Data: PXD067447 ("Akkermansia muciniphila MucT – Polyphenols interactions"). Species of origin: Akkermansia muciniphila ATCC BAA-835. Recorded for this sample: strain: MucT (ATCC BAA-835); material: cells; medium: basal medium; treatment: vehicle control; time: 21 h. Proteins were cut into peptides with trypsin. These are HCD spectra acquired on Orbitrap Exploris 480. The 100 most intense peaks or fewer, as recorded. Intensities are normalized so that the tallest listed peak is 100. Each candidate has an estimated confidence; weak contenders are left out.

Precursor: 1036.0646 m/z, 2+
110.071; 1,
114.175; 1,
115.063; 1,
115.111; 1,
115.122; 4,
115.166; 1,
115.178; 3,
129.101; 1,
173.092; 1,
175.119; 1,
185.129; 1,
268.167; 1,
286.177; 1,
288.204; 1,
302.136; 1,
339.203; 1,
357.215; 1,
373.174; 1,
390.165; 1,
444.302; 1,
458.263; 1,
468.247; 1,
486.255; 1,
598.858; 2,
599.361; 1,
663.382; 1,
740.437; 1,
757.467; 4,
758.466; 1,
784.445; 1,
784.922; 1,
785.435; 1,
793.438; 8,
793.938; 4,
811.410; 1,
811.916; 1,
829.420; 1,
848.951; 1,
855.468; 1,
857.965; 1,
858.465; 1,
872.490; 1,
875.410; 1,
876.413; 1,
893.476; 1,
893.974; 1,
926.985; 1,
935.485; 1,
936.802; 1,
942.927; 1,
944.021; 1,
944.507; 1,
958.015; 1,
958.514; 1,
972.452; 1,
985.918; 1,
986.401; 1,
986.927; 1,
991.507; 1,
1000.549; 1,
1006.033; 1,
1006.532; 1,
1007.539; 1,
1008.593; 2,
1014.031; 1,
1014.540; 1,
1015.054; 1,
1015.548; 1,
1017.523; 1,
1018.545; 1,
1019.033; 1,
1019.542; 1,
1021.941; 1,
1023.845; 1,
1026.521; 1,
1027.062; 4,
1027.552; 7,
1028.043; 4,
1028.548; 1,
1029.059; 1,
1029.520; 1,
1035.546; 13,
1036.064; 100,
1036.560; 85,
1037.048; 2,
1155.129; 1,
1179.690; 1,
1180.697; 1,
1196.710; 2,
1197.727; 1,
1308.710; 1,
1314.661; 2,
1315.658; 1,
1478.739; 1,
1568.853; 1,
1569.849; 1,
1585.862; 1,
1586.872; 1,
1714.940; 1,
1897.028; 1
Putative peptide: ALTAEPYEPVKDLAERLR (0.99)
Modifications: none
Molecular formula: C92H151N25O29
Calculated monoisotopic mass: 2070.1110 Da
Precursor error: +1.8 ppm
Cleavages seen: 13 of 17
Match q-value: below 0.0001
Protein: Putative lipoprotein (Amuc_2001, B2UP41)
Protein's organism: Akkermansia muciniphila
Order taken from the database: P6-Y7, V10-K11, L13-E15
Fragment ions:
173.09 int TA
175.12 y1
185.13 b2
268.17 b3-H2O
286.18 b3
288.20 y2
302.14 int TAE
339.20 b4-H2O
357.22 b4
390.17 int EPY
444.30 y3
458.26 a5
468.25 b5-H2O
486.26 b5
598.86 y10++
599.36 y10++ M+1
663.38 y11++
740.44 y6-NH3
757.47 y6
758.47 y6 M+1
784.45 y13-H2O++
784.92 y13-NH3++
793.44 y13++
793.94 y13++ M+1
848.95 y14-H2O++
855.47 y7-NH3
857.97 y14++
858.47 y14++ M+1
872.49 y7
875.41 b8
876.41 b8 M+1
893.48 y15++
893.97 y15++ M+1
935.49 y16-NH3++
972.45 b9
1000.55 y17++
1027.06 precursor-H2O++
1027.55 precursor-NH3++
1036.06 precursor++
1036.56 precursor++ M+1
1179.69 y10-NH3
1180.70 y10-NH3 M+1
1196.71 y10
1308.71 y11-NH3
1314.66 b12
1315.66 b12 M+1
1568.85 y13-NH3
1569.85 y13-NH3 M+1
1585.86 y13
1586.87 y13 M+1
1714.94 y14
1897.03 b17